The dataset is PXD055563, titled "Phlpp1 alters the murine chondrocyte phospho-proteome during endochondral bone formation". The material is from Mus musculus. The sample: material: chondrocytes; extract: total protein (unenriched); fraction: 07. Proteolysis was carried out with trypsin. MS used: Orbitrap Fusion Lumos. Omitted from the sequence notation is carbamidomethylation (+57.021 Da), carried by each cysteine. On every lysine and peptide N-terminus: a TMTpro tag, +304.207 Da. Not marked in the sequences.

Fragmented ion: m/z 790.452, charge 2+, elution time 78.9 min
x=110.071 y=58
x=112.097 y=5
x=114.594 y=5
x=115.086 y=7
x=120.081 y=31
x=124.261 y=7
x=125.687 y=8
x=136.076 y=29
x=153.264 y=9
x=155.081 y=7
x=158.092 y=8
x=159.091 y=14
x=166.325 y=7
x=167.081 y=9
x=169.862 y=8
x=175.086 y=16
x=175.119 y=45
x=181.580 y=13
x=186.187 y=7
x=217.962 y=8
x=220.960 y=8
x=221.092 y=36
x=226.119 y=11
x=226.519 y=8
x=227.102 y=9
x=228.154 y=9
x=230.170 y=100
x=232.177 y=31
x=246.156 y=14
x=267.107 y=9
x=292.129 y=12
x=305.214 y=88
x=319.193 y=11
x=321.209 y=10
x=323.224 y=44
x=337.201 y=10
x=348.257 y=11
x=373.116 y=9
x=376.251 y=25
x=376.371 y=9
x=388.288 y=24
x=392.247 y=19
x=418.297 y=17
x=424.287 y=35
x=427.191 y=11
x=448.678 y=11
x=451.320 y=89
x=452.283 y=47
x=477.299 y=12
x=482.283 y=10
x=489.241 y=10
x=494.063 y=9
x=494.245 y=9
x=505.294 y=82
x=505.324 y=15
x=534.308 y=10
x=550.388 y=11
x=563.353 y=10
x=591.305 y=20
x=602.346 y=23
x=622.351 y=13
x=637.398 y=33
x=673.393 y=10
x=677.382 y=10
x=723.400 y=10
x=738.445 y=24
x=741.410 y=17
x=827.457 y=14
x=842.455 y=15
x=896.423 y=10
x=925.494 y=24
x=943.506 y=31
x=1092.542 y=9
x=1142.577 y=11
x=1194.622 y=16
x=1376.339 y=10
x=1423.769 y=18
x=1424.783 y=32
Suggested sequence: FTSTTTWK
P(correct): 0.95
Calculated monoisotopic mass: 1578.8903 Da | Intensity explained: 30% | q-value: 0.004 | Source protein: Insulin-like growth factor 1 receptor (Igf1r, Q60751) | Protein's organism: Mus musculus | Order taken from the database: T2-T4
What each peak is: F immonium (120.081) | W immonium (159.091) | intact tag (305.214) | a1 (424.287) | y1 (451.320) | b1 (452.283) | b3-H2O (622.351) | y2 (637.398) | b4-H2O (723.400) | y3 (738.445) | b4 (741.410) | b5 (842.455) | b6-H2O (925.494) | b6 (943.506)